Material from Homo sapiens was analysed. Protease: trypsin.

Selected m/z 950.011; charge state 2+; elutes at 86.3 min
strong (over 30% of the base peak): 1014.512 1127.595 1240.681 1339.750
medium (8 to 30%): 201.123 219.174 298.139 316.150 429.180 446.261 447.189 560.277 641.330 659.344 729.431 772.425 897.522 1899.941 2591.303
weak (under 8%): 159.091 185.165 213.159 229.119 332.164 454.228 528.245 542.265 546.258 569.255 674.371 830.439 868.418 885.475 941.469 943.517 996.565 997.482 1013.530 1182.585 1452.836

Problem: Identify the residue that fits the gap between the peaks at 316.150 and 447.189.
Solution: The residue matching the gap of 131.039 is methionine (M), residue mass 131.040.

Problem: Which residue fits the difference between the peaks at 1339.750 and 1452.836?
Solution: The difference is 113.086, which corresponds to leucine or isoleucine (L/I), residue mass 113.084.

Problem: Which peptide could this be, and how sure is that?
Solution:
1. DLSMIVLLPNEIDGLQ(deam)K: 0.95

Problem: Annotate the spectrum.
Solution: y(4) at 446.261, y(6) at 674.371, y(9) at 1014.512, y(10) at 1127.595, y(11) at 1240.681, y(12) at 1339.750, y(13) at 1452.836, b(2) at 229.119, b(3) at 316.150, b(4) at 447.189, b(5) at 560.277, b(6) at 659.344, b(7) at 772.425, y(9)-NH3 at 997.482, b(3)-H2O at 298.139, b(4)-H2O at 429.180, b(5)-H2O at 542.265, b(6)-H2O at 641.330, a(2) at 201.123, int IV-CO at 185.165, int IV at 213.159, int LSM at 332.164, int LPNE at 454.228, int PNEID at 569.255

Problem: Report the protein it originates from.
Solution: Serpin B3 (SERPINB3, P29508), residues 240 to 256 (shared; other genes: 1).

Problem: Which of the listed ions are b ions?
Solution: b2, b3, b4, b5, b6 and b7.

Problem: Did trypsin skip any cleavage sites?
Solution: No site was missed.

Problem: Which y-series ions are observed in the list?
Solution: y4, y6, y9, y10, y11, y12 and y13.